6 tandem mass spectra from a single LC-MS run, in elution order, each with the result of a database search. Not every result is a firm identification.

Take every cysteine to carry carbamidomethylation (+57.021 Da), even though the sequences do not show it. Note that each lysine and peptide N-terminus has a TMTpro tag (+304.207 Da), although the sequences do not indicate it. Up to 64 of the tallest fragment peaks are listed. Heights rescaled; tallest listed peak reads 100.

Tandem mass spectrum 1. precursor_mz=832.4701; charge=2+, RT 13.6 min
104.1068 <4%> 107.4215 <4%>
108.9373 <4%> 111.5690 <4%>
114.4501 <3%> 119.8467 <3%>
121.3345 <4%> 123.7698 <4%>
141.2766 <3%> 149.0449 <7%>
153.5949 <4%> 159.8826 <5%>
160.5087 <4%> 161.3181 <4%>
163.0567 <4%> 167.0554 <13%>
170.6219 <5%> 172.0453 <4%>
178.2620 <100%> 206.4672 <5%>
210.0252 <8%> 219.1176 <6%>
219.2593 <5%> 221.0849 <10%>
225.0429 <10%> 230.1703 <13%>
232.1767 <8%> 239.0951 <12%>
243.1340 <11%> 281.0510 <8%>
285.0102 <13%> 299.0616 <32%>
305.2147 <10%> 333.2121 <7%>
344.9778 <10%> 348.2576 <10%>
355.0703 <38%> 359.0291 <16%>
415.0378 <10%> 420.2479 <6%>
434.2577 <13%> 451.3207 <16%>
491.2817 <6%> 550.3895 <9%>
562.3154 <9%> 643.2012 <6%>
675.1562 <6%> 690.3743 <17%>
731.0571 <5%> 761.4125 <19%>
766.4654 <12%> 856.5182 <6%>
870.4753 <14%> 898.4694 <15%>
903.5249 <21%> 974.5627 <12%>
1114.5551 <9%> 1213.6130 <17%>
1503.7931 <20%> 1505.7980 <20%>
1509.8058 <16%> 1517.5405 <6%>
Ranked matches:
1. EQQAHSEVK, probability 99%
Calculated monoisotopic mass: 1662.9186 Da; Species: Mus musculus
Peak labels:
y1+ 451.3207
y2+ 550.3895
y4+ 766.4654
y5+ 903.5249
y6+ 974.5627
b1+ 434.2577
b2+ 562.3154
b3+ 690.3743
b4+ 761.4125
b5+ 898.4694
b7+ 1114.5551
b8+ 1213.6130
a5+ 870.4753
intact tag 305.2147

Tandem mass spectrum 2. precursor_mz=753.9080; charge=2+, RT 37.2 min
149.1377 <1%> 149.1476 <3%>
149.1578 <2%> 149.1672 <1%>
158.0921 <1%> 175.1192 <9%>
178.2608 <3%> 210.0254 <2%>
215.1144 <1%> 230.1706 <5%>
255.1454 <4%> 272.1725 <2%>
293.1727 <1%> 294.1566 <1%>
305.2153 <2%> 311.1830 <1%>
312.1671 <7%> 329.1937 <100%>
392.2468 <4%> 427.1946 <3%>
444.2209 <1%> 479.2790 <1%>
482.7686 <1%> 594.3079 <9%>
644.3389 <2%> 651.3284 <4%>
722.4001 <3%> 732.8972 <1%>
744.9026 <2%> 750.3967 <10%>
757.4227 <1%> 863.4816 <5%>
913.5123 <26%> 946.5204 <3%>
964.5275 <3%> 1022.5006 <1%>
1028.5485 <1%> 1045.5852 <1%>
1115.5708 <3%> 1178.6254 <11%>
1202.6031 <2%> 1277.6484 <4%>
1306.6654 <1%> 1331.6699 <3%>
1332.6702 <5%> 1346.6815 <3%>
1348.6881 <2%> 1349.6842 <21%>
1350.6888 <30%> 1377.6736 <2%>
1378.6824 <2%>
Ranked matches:
1. SSDPRMLSGPR, probability 99%
Calculated monoisotopic mass: 1505.7945 Da; Species: Mus musculus
Peak labels:
y1+ 175.1192
y2+ 272.1725
y3+ 329.1937
y8+ 913.5123
y10+ 1115.5708
b1+ 392.2468
b2+ 479.2790
b3+ 594.3079
b8+ 1178.6254
y1-NH3+ 158.0921
y2-NH3+ 255.1454
y3-H2O+ 311.1830
y3-NH3+ 312.1671
precursor-H2O++ 744.9026
intact tag 305.2153

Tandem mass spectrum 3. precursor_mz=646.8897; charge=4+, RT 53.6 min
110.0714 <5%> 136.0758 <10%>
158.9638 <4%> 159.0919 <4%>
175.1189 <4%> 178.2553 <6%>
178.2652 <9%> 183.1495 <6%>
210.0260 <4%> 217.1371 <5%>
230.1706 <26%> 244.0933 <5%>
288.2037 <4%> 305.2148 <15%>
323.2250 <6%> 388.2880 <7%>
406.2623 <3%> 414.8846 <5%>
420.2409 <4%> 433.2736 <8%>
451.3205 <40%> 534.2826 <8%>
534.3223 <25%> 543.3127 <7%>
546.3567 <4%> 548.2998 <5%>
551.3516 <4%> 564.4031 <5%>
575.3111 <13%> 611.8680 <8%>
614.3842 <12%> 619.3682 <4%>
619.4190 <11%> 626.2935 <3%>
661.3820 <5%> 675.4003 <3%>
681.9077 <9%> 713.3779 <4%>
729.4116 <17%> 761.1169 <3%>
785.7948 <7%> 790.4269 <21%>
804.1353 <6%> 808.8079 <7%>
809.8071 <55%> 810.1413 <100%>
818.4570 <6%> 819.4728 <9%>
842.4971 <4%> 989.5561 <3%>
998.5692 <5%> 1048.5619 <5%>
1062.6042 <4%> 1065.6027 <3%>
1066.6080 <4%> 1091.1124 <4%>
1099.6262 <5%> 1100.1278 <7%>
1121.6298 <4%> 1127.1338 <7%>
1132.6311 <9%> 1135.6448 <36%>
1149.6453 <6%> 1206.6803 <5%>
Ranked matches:
1. QLEKDFNSMKK, probability 90%
Calculated monoisotopic mass: 2583.5201 Da; Species: Mus musculus
Peak labels:
y1+ 451.3205
y4++ 551.3516
y6++ 681.9077
b1+ 433.2736
b2+ 546.3567
b3+ 675.4003
b5++ 611.8680
intact tag 305.2148

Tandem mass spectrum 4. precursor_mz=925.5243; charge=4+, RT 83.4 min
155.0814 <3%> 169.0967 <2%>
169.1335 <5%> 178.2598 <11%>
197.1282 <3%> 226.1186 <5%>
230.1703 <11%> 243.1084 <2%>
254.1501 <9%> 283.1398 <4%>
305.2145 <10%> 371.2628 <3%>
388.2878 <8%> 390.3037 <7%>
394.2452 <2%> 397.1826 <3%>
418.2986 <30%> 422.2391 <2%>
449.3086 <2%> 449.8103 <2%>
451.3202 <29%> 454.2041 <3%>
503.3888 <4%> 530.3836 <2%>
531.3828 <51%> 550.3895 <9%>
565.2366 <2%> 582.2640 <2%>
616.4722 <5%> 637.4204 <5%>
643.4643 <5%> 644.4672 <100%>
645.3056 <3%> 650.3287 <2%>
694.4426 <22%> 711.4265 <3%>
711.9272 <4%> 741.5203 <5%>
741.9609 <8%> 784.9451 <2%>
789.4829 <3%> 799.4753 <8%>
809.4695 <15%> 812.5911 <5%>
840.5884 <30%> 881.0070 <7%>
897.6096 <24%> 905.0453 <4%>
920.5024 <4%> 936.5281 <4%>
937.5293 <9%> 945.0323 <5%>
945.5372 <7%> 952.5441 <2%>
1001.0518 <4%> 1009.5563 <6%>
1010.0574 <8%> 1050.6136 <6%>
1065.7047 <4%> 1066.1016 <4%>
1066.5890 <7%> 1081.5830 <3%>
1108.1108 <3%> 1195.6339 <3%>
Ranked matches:
1. LILPVGPAGGNQM[Oxidation]LEQYDKLQDGSVK, probability 99%
Calculated monoisotopic mass: 3698.0535 Da; Species: Mus musculus
Peak labels:
y1+ 451.3202
y2+ 550.3895
y3+ 637.4204
y4+ 694.4426
y5+ 809.4695
y6+ 937.5293
y7+ 1050.6136
y8++ 741.9609
y9++ 799.4753
y10++ 881.0070
y11++ 945.0323
y12++ 1009.5563
y13++ 1066.1016
b1+ 418.2986
b2+ 531.3828
b3+ 644.4672
b4+ 741.5203
b5+ 840.5884
b6+ 897.6096
b8+ 1065.7047
y6-NH3+ 920.5024
y11-NH3++ 936.5281
y12-NH3++ 1001.0518
a1+ 390.3037
a2+ 503.3888
a3+ 616.4722
a5+ 812.5911
GP internal 155.0814
PA internal 169.0967
PV-CO internal 169.1335
PV internal 197.1282
GPA internal 226.1186
NQ internal 243.1084
PVG internal 254.1501
GPAG internal 283.1398
PAGGN internal 397.1826
PVGPA internal 422.2391
DKLQ internal 789.4829
intact tag 305.2145
y11++ isotope 945.5372
y12++ isotope 1010.0574

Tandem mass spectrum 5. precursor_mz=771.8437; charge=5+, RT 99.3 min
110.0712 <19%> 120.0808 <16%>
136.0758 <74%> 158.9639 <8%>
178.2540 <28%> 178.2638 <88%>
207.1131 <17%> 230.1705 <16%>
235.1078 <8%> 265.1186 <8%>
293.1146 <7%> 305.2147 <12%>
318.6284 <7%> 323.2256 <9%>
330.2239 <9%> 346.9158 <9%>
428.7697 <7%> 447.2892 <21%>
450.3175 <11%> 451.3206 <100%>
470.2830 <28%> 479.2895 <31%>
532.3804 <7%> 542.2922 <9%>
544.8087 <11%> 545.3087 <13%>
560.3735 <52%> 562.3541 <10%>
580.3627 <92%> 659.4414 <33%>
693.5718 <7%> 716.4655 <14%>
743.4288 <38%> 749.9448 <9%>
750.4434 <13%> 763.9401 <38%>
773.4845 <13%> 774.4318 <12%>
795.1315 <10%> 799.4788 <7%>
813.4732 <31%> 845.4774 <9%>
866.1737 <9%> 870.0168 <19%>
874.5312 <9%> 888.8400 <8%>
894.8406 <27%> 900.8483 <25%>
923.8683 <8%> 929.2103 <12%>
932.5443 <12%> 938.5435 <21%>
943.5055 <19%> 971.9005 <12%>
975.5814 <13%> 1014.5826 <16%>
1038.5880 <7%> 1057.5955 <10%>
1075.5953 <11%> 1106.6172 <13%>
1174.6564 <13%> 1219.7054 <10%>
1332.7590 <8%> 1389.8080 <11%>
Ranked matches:
1. AALVGGTTMIIGHVLPDKETSLVEAYEK, probability 99%
Calculated monoisotopic mass: 3854.1685 Da; Species: Mus musculus
Peak labels:
y1+ 451.3206
y2+ 580.3627
y3+ 743.4288
y5+ 943.5055
b2+ 447.2892
b3+ 560.3735
b4+ 659.4414
b5+ 716.4655
b6+ 773.4845
b7+ 874.5312
b8+ 975.5814
b9+ 1106.6172
b10+ 1219.7054
b12+ 1389.8080
b13++ 763.9401
b14++ 813.4732
b15++ 870.0168
b21+++ 900.8483
b22+++ 938.5435
b24+++ 1014.5826
y2-H2O+ 562.3541
a3+ 532.3804
AY-CO internal 207.1131
AY internal 235.1078
YE-CO internal 265.1186
YE internal 293.1146
PDKE internal 774.4318
imm H 110.0712
imm Y 136.0758
intact tag 305.2147

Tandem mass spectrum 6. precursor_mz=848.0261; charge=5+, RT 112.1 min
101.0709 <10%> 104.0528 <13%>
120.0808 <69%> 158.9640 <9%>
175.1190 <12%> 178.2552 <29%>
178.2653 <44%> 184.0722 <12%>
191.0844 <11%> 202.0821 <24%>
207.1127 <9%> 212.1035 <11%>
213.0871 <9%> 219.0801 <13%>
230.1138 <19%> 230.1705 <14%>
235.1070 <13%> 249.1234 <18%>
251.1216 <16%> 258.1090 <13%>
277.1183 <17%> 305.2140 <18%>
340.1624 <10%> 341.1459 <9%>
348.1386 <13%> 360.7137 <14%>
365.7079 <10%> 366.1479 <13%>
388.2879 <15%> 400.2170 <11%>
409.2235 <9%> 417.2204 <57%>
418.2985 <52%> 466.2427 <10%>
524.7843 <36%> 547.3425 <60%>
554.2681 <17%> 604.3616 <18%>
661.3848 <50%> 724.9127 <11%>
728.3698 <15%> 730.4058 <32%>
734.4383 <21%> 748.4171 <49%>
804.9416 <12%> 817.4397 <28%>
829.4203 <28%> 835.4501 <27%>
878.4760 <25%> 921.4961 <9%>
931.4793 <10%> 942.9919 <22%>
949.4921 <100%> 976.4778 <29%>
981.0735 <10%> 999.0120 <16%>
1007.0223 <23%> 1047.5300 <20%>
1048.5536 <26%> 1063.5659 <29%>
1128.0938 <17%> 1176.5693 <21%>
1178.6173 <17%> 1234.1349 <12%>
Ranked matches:
1. IEGGSSNVFSMFEQTQIQEFKEAFTIM[Oxidation]DQNR, probability 60%
2. IEGGSSNVFSM[Oxidation]FEQTQIQEFKEAFTIMDQNR, probability 25%
Species: Mus musculus
Peak labels (top candidate):
y1+ 175.1190
y3+ 417.2204
b1+ 418.2985
b2+ 547.3425
b3+ 604.3616
b4+ 661.3848
b5+ 748.4171
b6+ 835.4501
b7+ 949.4921
b8+ 1048.5536
y6-CH4SO+ 728.3698
y7-CH4SO+ 829.4203
y10-CH4SO+ 1176.5693
b5-H2O+ 730.4058
b6-H2O+ 817.4397
b7-H2O+ 931.4793
a7+ 921.4961
SN-H2O internal 184.0722
SM-CO internal 191.0844
SN internal 202.0821
FS-CO internal 207.1127
QT-H2O internal 212.1035
SM internal 219.0801
QT internal 230.1138
FS internal 235.1070
FT internal 249.1234
EQ internal 258.1090
FE internal 277.1183
FSM-H2O internal 348.1386
FSM internal 366.1479
imm Q 101.0709
imm M 104.0528
imm F 120.0808
intact tag 305.2140

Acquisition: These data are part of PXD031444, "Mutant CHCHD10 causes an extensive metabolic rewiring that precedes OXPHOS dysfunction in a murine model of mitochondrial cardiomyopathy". Species: Mus musculus. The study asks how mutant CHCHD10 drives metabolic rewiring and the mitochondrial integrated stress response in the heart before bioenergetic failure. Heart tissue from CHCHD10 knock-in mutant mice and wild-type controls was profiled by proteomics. Sample details: material: heart. For digestion, trypsin was used. For these measurements the instrument was Orbitrap Fusion Lumos and fragmentation was done by HCD.